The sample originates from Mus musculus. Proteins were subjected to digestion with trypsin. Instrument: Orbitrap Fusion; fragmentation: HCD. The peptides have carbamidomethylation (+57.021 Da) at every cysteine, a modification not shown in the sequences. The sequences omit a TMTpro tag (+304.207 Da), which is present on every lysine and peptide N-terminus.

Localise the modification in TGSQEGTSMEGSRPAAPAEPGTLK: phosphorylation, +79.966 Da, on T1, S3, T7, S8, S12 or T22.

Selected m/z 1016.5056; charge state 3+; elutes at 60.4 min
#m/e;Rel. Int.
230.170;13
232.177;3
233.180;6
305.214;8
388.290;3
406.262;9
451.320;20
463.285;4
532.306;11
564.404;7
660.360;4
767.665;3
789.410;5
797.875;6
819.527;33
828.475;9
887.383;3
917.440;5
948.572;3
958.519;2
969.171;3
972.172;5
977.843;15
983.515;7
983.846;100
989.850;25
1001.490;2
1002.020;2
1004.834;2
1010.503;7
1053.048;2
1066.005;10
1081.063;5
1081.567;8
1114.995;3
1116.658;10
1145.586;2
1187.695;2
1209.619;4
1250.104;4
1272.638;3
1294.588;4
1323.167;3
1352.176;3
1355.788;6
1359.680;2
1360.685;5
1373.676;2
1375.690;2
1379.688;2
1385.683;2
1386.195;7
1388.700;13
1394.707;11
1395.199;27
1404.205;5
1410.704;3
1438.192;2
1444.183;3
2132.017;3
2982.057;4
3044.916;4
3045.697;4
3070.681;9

The site turns out to be S3: TGS[Phospho]QEGTSMEGSRPAAPAEPGTLK. Ion(s) b1 at 406.262 and b2 at 463.285: match for S3, no match for T1. The fragment evidence, b5 at 887.383, y19²⁺ at 1081.063 and y21²⁺ at 1209.619, agrees with S3 but not with T7. A fit to b5 at 887.383, y19²⁺ at 1081.063 and y21²⁺ at 1209.619 is obtained with S3 and not with S8.

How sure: secure
Matched peaks:
305.214 intact tag
406.262 b1
451.320 y1
463.285 b2
532.306 b3-H3PO4
564.404 y2
660.360 b4-H3PO4
789.410 b5-H3PO4
797.875 b13-H3PO4²⁺
819.527 y5
828.475 y14²⁺
887.383 b5
917.440 b16-H3PO4²⁺
948.572 y6
958.519 y16²⁺
983.846 parent-H3PO4³⁺
1001.490 b18-H3PO4²⁺
1010.503 parent-H2O³⁺
1066.005 b19-H3PO4²⁺
1081.063 y19²⁺
1081.567 y19²⁺+i
1114.995 b19²⁺
1116.658 y8
1145.586 y20²⁺
1187.695 y9
1209.619 y21²⁺
1250.104 b23-H3PO4²⁺
1272.638 y23-H3PO4²⁺
1294.588 b10-H3PO4
1355.788 y11